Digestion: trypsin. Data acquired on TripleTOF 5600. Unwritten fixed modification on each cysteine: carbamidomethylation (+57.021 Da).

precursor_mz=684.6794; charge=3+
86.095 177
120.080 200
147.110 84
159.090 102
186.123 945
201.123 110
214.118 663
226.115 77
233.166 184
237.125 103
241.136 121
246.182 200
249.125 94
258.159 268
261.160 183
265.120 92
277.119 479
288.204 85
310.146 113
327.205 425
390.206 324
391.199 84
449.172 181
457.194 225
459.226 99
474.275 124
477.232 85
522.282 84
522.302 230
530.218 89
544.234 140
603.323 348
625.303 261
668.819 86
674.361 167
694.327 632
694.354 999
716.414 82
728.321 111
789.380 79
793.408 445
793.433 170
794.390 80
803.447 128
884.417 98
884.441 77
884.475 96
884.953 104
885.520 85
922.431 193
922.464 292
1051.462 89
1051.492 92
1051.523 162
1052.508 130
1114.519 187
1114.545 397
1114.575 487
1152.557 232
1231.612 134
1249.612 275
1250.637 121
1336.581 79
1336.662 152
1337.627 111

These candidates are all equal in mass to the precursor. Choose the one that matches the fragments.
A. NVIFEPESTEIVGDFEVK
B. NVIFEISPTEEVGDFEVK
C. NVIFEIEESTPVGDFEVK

Pick B, NVIFEISPTEEVGDFEVK. Counting the matched b and y ions gives 9 for A, 15 for B and 10 for C.

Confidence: almost certain
Fragment annotation: y6 = 694.35, a2 = 186.12, b2 = 214.12, FE internal = 277.12, y7 = 793.41, b3 = 327.21, b5 = 603.32, IFE internal = 390.21, y8 = 922.46, y11 = 1249.61, y11^2 = 625.30, y10 = 1152.56, y4 = 522.30, PTEE internal = 457.19, y2 = 246.18, imm F = 120.08, IF-28 internal = 233.17, IF internal = 261.16, GDFE internal = 449.17, imm L/I = 86.10, y12 = 1336.66, y11-18 = 1231.61, b7 = 803.45, b4 = 474.28, IS internal = 201.12, FE-28 internal = 249.13, y9 = 1051.49, y12^2 = 668.82, y1 = 147.11, b6 = 716.41